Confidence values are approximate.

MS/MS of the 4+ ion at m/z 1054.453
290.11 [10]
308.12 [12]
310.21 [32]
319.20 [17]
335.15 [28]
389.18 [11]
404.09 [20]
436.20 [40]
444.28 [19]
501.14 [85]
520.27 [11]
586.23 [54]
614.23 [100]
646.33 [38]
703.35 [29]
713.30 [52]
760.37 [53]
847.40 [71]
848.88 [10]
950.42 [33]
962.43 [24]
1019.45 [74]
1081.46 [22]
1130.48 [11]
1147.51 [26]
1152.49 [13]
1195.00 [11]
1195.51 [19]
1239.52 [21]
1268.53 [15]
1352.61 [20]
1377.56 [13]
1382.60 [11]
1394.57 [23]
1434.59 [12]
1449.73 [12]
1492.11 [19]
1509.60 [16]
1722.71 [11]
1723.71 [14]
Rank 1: C(pyrocam)MEPIVYGSVLDNSMFC(cam)AGHLQGGVDSC(cam)QGDSGGPLTC(cam)R
Estimated confidence: 70%
Alternative assignments: other, probability 30%
Observed mass: 4213.783 Da
Marked peaks:
614.23: b5
501.14: b4
1019.45: y10
847.40: y8
586.23: a5
760.37: y7
713.30: b6
436.20: y3
646.33: y5
310.21: int. PIV
703.35: y6
335.15: y2
1147.51: y11
962.43: y9
1394.57: y13
404.09: b3
1492.11: y28++
1195.51: y23++ 13C
1509.60: y14
1268.53: y24++
1723.71: y17 13C
1377.56: y26++
1434.59: y27++
308.12: int. YGS
1722.71: y17
1130.48: y11-NH3
1195.00: y23++
290.11: int. YGS-H2O

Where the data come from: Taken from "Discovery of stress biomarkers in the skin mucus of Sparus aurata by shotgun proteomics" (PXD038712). Source species: Sparus aurata. Sample details: material: skin mucus; treatment: hypoxia. Digestion enzyme: trypsin. Acquisition instrument: Q Exactive.